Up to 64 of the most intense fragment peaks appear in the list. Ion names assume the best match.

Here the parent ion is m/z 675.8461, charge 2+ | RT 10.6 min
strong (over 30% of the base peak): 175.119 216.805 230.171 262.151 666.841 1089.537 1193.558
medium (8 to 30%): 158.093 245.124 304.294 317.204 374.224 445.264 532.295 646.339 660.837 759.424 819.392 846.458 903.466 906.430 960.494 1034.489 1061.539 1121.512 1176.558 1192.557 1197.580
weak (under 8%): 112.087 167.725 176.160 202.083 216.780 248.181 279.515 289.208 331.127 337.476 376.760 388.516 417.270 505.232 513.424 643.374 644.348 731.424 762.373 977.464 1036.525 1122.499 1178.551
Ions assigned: y1+ (175.119); y2+ (262.151); y5+ (505.232); y8+ (762.373); y9+ (819.392); y10+ (906.430); y11+ (977.464); y12+ (1034.489); b1+ (317.204); b2+ (374.224); b3+ (445.264); b4+ (532.295); b6+ (646.339); b7+ (759.424); b8+ (846.458); b9+ (903.466); b10+ (960.494); b11+ (1089.537); b12+ (1176.558); y1-NH3+ (158.093); y2-NH3+ (245.124); a1+ (289.208); a3+ (417.270); a7+ (731.424); a11+ (1061.539); p-H2O++ (666.841); int(SGG) (202.083); int(SGGE) (331.127); imm(R-NH3) (112.087); tag ion (230.171)
Candidate sequences: {"[TMT6plex]-SGASGGLSGGESR": "99%"}
Monoisotopic mass: 1349.6738 Da
Precursor error: +2.8 ppm
Matched intensity: 70%
Bonds covered: 12 of 12

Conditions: Sample species: Rattus norvegicus. The protease here was trypsin. Precursors were fragmented using HCD; instrument: Q Exactive HF.